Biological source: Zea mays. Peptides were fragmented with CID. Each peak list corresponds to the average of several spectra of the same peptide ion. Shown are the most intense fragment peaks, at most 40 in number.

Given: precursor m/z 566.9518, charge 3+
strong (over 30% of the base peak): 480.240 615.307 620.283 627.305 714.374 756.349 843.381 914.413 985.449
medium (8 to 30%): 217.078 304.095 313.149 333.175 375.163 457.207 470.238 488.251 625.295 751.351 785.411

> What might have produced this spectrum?
VVIGMDVAASEFFGEK [confident]

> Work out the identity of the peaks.
y7 (843.381); y8 (914.413); b6 (615.307); y5 (627.305); y4 (480.240); y9 (985.449); b7 (714.374); y6 (756.349); y3 (333.175); internal GMD (304.095); internal SE (217.078); b8 (785.411)

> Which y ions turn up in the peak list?
y3, y4, y5, y6, y7, y8 and y9.